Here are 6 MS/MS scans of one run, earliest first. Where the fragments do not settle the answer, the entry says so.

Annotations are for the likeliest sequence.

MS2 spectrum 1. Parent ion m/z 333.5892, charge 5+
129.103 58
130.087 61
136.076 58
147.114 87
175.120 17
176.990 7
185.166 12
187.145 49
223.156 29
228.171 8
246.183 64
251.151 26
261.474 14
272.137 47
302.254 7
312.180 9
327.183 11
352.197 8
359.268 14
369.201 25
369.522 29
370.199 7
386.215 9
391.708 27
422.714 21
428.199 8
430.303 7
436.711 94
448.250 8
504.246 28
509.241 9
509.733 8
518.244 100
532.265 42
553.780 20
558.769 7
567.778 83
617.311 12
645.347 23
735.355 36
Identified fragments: y1 at 147.114 | y2 at 246.183 | y3 at 359.268 | y4 at 430.303 | b2 at 272.137 | b6 at 735.355 | b7^2 at 436.711 | b8^2 at 518.244 | b9^2 at 567.778 | b10^2 at 617.311 | y1-18 at 129.103 | y1-17 at 130.087 | y2-18 at 228.171 | b7-17^2 at 428.199 | b8-18^2 at 509.241 | b8-17^2 at 509.733 | b9-18^2 at 558.769 | immonium Y at 136.076
Ranked matches:
1) RDPQTHHYVVALVK picked at isotope +1, probability 99%
Protein match: Serotransferrin (TF, A0A5F5PPA5); Taxon: Equus caballus; Residues whose order the peaks leave open: R1-D2, P3-H6

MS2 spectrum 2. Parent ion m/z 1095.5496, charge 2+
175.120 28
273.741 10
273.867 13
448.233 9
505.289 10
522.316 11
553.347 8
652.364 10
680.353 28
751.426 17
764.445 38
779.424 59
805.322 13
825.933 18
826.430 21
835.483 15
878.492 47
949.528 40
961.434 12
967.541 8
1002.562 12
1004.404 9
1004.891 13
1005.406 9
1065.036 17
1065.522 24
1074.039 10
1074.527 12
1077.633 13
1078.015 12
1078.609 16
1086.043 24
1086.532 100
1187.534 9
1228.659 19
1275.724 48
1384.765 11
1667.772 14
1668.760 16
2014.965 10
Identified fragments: y1 at 175.120 | y4 at 522.316 | y8 at 1002.562 | y10 at 1228.659 | y11 at 1384.765 | y13^2 at 825.933 | b7 at 805.322 | b8 at 961.434 | b10 at 1187.534 | b14 at 1667.772 | b17 at 2014.965 | y4-17 at 505.289 | prec-18^2 at 1086.043 | prec-17^2 at 1086.532 | y13^2 isotope at 826.430
Ranked matches:
1) SHQGEHERPEFVAYPHLR picked at isotope +1, probability 85%
Protein match: Cytochrome c oxidase subunit (COX6A1, F6RVC7); Taxon: Equus caballus; Residues whose order the peaks leave open: S1-E5, H6-E7, P9-E10, F11-Y14, P15-L17

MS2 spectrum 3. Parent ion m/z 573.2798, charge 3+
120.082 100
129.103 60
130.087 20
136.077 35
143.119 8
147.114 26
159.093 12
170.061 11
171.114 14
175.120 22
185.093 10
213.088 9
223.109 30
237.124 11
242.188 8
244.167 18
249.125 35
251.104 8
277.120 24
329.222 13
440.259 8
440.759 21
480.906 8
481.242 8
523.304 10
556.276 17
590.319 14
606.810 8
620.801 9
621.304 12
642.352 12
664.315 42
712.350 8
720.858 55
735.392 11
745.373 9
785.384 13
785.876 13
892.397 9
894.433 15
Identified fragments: y1 at 175.120 | y9^2 at 556.276 | y10^2 at 620.801 | y11^2 at 664.315 | y12^2 at 720.858 | y12^3 at 480.906 | y13^2 at 785.384 | b2 at 277.120 | y12-17^2 at 712.350 | a2 at 249.125 | int(GL-28) at 143.119 | int(GL) at 171.114 | immonium F at 120.082 | y12^3 isotope at 481.242 | y10^2 isotope at 621.304
Ranked matches:
1) FELSEHC[Carbamidomethyl]SERPGLR picked at isotope +1, probability 90%
Protein match: Dynactin subunit 1 (DCTN1, A0A9L0T9N5); Taxon: Equus caballus; Residues whose order the peaks leave open: H6-L13

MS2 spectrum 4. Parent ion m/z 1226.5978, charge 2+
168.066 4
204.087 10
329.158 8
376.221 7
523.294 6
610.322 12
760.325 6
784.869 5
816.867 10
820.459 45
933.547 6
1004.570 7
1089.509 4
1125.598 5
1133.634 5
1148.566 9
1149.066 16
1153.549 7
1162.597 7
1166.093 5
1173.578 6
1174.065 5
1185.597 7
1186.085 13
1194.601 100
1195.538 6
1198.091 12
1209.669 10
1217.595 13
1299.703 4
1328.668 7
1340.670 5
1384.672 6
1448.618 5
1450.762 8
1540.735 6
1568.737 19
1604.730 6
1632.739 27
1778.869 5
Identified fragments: y3 at 376.221 | y4 at 523.294 | y8 at 1004.570 | b3 at 329.158
Ranked matches:
1) RGDVFSC[Carbamidomethyl]MVGHEALPRDFTQK picked at isotope +2, probability 60%

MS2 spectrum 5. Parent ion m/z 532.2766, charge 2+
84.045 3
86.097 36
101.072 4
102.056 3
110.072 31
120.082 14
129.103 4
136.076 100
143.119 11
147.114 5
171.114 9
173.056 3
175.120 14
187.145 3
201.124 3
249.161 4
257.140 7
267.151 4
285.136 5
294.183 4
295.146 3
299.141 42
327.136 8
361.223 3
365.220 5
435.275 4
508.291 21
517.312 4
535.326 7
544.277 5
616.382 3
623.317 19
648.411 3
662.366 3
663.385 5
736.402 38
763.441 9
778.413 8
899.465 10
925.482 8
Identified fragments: y1 at 147.114 | y2 at 294.183 | y3 at 365.220 | y5 at 535.326 | y6 at 648.411 | y7 at 763.441 | b2 at 173.056 | y1-18 at 129.103 | immonium Q-17 at 84.045 | immonium L/I at 86.097 | immonium Q at 101.072 | immonium F at 120.082
Ranked matches:
1) N[Deamidated]GQDLGIAFK, probability 90%
Error: +3.8 ppm; Residues whose order the peaks leave open: N1-G2, G6-I7

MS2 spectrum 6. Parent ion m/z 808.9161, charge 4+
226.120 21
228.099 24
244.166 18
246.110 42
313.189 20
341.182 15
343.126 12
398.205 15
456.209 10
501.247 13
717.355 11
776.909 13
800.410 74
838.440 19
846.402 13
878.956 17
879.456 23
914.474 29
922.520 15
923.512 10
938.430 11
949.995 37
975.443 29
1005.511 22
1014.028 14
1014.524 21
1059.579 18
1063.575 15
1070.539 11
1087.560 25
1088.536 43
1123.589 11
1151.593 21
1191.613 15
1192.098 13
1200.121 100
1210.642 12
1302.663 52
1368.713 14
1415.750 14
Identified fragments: y7 at 922.520 | y8 at 1059.579 | y10 at 1302.663 | y11 at 1415.750 | y12^2 at 776.909 | y14^2 at 878.956 | y15^2 at 914.474 | y16^2 at 949.995 | y17^2 at 1014.028 | y18^2 at 1087.560 | y20^2 at 1151.593 | y21^2 at 1200.121 | y21^3 at 800.410 | b3 at 246.110 | y17-17^2 at 1005.511 | y21-17^2 at 1191.613 | b3-18 at 228.099 | b4-18 at 341.182 | b5-18 at 398.205 | int(PGA) at 226.120 | int(PGAFQ) at 501.247 | y14^2 isotope at 879.456 | y17^2 isotope at 1014.524
Ranked matches:
1) SGTIGSSELPGAFQAAGFHLNEHLYNMIIR picked at isotope +2, probability 90%
Protein match: Calpain small subunit 1 (CAPNS1, A0A3Q2KXP3); Taxon: Equus caballus; Residues whose order the peaks leave open: S1-T3, I4-L9, G11-A12, G17-F18, N21-E22, L24-R30

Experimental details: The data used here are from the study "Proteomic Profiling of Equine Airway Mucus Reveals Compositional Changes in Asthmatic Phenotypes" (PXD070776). Derived from Equus caballus. Alcian Blue precipitation of mucus from cell-free BALF, resolubilisation, dialysis, FASP with Lys-C/trypsin digestion, C18 StageTip desalting; nano-LC (PepMap C18, 50 cm) on Q Exactive HF, data-dependent top-15, label-free quantification. Sample conditions: material: airway mucus from bronchoalveolar lavage fluid; extract: Alcian Blue precipitated mucus pellet, FASP tryptic digest. Proteolytic enzyme: trypsin. Peptides were fragmented with HCD and the spectra were recorded on Q Exactive HF.